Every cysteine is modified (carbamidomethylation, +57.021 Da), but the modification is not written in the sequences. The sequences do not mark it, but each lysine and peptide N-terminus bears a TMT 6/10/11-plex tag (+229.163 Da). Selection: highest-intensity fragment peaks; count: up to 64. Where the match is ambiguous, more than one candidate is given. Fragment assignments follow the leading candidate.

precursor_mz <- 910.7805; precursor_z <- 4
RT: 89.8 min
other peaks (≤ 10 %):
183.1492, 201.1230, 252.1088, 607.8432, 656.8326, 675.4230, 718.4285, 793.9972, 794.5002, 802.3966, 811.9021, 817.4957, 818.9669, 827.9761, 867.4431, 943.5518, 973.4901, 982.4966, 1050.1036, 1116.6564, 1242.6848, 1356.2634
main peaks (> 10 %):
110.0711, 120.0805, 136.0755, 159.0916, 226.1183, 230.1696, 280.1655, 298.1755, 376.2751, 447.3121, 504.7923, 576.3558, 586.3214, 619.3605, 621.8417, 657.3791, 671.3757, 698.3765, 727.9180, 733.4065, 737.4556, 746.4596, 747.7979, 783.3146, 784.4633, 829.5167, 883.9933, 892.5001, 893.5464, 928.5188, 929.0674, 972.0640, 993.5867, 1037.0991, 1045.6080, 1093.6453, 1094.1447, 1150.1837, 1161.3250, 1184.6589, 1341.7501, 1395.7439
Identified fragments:
* 376.28 = y1 +K
* 447.31 = y2 +A
* 576.36 = y3 +E
* 675.42 = y4 +V
* 746.46 = y5 +A
* 817.50 = y6 +A
* 1045.61 = y8 +DL
* 737.46 = y10^2 +KA
* 794.00 = y11^2 +I
* 829.52 = y12^2 +A
* 893.55 = y13^2 +Q
* 929.07 = y14^2 +A
* 993.59 = y15^2 +E
* 1037.10 = y16^2 +S
* 1093.65 = y17^2 +I
* 1150.18 = y18^2 +L
* 504.79 = b4^2
* 586.32 = b5^2 +Y
* 1242.68 = b6 +A
* 621.84 = b6^2
* 1341.75 = b7 +V
* 671.38 = b7^2
* 727.92 = b8^2 +L
* 784.46 = b9^2 +I
* 827.98 = b10^2 +S
* 892.50 = b11^2 +E
* 280.17 = y3-NH3^2
* 818.97 = b10-H2O^2
* 201.12 = internal IS
* 136.08 = immonium Y
* 230.17 = intact tag
* 794.50 = y11^2+i
* 1094.14 = y17^2+i
Peptide: YKEEYAVLISEAQAIKADLAAVEAK
Match confidence: 99%
Other contenders: none
Mods: only the fixed ones | Calculated monoisotopic mass: 3639.0946 Da | Precursor mass error: -0.5 ppm | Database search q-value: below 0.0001 | Protein: Cytoplasmic dynein 1 heavy chain 1 (Dync1h1, Q9JHU4) | Location: 3445-3469 | Protein's organism: Mus musculus

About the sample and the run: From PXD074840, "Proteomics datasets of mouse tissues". Sample source (organism): Mus musculus. Sample conditions: strain: C57BL/6N; sex: male and female mixed in TMT set. enzyme=trypsin. Instrument used: Orbitrap Exploris 240. Fragmentation used: HCD.